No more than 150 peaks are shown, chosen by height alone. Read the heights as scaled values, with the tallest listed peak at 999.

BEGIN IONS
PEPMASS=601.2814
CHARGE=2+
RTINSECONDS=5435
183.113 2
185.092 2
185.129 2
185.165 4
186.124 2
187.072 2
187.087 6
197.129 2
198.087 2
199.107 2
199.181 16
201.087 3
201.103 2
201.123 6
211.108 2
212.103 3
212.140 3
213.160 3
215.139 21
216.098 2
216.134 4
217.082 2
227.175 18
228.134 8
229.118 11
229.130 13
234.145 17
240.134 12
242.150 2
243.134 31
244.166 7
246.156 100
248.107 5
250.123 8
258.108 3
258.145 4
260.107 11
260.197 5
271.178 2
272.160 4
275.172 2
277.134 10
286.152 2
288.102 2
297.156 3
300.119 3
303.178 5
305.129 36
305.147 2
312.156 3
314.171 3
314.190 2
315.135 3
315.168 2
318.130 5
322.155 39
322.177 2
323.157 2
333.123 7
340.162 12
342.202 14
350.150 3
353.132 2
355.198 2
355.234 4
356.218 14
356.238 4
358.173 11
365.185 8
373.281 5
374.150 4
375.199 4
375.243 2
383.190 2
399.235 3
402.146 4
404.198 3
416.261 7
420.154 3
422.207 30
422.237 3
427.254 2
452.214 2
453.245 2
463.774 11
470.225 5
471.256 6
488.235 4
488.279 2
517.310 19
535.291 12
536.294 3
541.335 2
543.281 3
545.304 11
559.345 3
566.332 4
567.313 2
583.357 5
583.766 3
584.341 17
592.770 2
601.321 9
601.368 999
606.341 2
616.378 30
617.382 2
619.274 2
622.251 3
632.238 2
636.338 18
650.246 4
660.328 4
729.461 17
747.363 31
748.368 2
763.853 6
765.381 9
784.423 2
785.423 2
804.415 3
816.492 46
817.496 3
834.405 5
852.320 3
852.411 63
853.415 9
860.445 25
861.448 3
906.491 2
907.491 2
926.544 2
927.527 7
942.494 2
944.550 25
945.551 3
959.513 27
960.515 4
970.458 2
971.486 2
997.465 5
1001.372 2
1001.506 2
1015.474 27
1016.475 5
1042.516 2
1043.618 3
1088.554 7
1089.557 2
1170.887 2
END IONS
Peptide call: WYSETLGMSK
Confidence in the match: 99%
PTMs: none | Precursor error: -0.2 ppm | Bond coverage: 8 of 9 | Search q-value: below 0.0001 | Source protein: Glycine--tRNA ligase (glyQS, Q8KAB1) | Protein's organism: Chlorobaculum tepidum | Precursor neutral mass: 1200.548 Da | Residues the ladder does not order: S9-K10
Assigned peaks:
* 216.134 = y2-H2O
* 234.145 = y2
* 272.160 = internal-TLG
* 300.119 = internal-SET-H2O
* 318.130 = internal-SET
* 322.155 = a2
* 323.157 = a2 iso1
* 350.150 = b2
* 365.185 = y3
* 383.190 = y7++
* 404.198 = y4-H2O
* 422.207 = y4
* 535.291 = y5
* 536.294 = y5 iso1
* 592.770 = precursor-NH3++
* 636.338 = y6
* 747.363 = y7-H2O
* 748.368 = y7-H2O iso1
* 765.381 = y7
* 834.405 = y8-H2O
* 852.411 = y8
* 853.415 = y8 iso1
* 997.465 = y9-H2O
* 1015.474 = y9
* 1016.475 = y9 iso1

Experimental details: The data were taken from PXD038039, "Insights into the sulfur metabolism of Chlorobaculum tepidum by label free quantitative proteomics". The sample under study is from Chlorobaculum tepidum TLS. Conditions of this sample: material: whole cell lysate; time: 20 hours post incubation. Digestion enzyme: trypsin. Fragmentation mode: HCD.